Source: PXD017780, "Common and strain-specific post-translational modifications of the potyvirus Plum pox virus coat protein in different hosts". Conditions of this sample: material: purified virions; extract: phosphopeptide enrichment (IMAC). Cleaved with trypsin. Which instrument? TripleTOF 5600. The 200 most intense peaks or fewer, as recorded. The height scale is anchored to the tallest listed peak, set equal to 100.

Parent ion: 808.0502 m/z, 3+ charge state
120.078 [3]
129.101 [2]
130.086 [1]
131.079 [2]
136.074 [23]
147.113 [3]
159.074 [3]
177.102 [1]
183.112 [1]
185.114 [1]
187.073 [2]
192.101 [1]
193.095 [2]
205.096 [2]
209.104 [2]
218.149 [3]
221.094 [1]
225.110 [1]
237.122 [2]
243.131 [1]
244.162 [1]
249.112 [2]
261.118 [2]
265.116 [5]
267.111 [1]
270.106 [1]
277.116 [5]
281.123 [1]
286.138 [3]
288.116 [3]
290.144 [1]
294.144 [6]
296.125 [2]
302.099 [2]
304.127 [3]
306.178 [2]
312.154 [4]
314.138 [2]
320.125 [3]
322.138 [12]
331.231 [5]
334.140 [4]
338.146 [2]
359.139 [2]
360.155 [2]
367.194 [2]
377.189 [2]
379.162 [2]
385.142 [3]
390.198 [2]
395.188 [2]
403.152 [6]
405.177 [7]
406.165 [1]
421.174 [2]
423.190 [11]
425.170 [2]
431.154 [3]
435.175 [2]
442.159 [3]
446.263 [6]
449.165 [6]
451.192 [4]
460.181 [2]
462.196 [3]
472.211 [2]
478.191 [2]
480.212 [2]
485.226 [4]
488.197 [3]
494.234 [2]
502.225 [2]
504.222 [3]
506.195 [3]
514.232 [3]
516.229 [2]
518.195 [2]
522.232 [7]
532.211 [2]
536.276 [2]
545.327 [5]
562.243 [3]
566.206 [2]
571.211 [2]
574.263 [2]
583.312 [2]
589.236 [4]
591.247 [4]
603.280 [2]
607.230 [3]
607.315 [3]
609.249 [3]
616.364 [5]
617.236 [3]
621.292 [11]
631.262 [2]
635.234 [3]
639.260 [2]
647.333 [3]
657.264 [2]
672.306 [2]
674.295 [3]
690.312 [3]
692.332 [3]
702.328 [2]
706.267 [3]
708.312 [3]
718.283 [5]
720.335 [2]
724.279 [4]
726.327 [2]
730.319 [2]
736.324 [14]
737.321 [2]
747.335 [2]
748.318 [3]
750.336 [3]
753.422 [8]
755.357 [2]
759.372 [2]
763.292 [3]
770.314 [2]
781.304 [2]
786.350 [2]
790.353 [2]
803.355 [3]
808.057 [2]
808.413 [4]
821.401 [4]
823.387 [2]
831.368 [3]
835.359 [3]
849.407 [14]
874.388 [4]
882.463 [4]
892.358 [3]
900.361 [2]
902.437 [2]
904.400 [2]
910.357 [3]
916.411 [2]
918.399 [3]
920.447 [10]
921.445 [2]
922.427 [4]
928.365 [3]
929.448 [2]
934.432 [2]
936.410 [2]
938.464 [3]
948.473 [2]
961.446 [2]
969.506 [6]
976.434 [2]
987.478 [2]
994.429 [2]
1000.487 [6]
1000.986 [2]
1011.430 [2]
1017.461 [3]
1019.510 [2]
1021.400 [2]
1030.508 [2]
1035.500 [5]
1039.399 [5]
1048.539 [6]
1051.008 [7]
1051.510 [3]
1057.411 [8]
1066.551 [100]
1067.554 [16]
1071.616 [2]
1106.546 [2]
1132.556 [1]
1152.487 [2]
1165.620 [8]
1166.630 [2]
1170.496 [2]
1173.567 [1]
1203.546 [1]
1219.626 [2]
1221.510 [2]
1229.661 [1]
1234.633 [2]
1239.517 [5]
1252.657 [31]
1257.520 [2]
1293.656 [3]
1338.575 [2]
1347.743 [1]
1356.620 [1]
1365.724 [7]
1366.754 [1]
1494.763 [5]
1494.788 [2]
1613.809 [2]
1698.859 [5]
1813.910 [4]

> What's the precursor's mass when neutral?
That works out to 2421.129 Da: (m/z − 1.00728) × 3.

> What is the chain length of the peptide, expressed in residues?
23 residues.

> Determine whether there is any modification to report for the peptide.
No.

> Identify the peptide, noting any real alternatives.
1. TGYTGEDGFEISVPSEHAVDLAK (99%)

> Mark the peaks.
y10 (1066.551), y12 (1252.657), Y immonium (136.074), y10 13C (1067.554), b3 (322.138), b4 (423.190), y7 (753.422), y11 (1165.620), b10 (1057.411), internal-PSEHA (522.232), y20++ (1051.008), y13 (1365.724), b4-H2O (405.177), y10-H2O (1048.539), y9 (969.506), a3 (294.144), y4 (446.263), internal-EDGF (449.165), y19++ (1000.487), internal-FE (277.116), y14 (1494.763), b10-H2O (1039.399), y6 (616.364), y5 (545.327), b12-H2O (1239.517), y16 (1698.859), internal-YT (265.116), y3 (331.231), y8 (882.463), internal-GFE (334.140), internal-PSEH (451.192), b6-H2O (591.247), b7 (724.279), y17 (1813.910), b8-H2O (763.292), b2 (159.074), b9-H2O (910.357), internal-TGE (288.116), b6 (609.249), internal-DGF (320.125), y2 (218.149), b5-H2O (462.196), F immonium (120.078), y1 (147.113), y20++ 13C (1051.510), internal-AVD (286.138), b9 (928.365), b7-H2O (706.267), b3-H2O (304.127), internal-YT-CO (237.122), b11 (1170.496), y19++ 13C (1000.986), y11++ (583.312), a2 (131.079), b5 (480.212), internal-EHA (338.146), internal-GED (302.099), internal-GYTG (379.162), b13-H2O (1338.575), b11-H2O (1152.487), y11 13C (1166.630), y12-H2O (1234.633), internal-GF (205.096), b8 (781.304), internal-HA (209.104), y21+++ (755.357), y1-H2O (129.101), b12 (1257.520), y13-H2O (1347.743), internal-EH (267.111), y21++ (1132.556), internal-EI (243.131), internal-GF-CO (177.102), internal-TGE-H2O (270.106), y1-NH3 (130.086)